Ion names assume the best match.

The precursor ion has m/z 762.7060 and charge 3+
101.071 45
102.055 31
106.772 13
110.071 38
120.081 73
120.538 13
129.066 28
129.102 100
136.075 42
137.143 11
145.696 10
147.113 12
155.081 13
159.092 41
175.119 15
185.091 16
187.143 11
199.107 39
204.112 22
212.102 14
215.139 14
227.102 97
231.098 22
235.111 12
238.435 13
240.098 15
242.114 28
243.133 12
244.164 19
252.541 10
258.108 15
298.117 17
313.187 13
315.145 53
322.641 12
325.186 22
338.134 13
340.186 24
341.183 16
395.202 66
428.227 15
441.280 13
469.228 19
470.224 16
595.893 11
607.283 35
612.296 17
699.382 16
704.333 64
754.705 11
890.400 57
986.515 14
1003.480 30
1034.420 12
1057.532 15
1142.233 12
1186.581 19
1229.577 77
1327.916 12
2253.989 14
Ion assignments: 175.119 y1 | 395.202 y3 | 607.283 y5 | 704.333 y6 | 890.400 y8 | 1003.480 y9 | 1229.577 y11 | 315.145 b2 | 428.227 b3 | 699.382 b6 | 1057.532 b9 | 298.117 b2-NH3 | 340.186 internal PEL | 469.228 internal PELE | 101.071 imm. Q | 102.055 imm. E | 136.075 imm. Y | 159.092 imm. W
Peptide call: WQLTVATEQPELEGPPDGYR
Chance of being right: 99%
Next best: none
Modified residues: none
Chemical formula: C102H152N26O34
Mass error: -0.1 ppm
Protein's organism: Mus musculus
Measured neutral mass: 2285.096 Da
Residues whose order the peaks leave open: W1-Q2, T4-A6, T7-Q9, P10-E11, E13-G14, P16-D17, G18-Y19

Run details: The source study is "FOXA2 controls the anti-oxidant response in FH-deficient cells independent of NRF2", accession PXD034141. Sample origin: Mus musculus. Recorded for this sample: strain: Fh1-/- clone 1 cell line; material: cells; genotype: Fh1 knockout; time: 48 hours culture; extract: RIME immunoprecipitation, on-bead tryptic digest. Proteins were proteolysed with trypsin. Spectra from Q Exactive HF, fragmentation method HCD.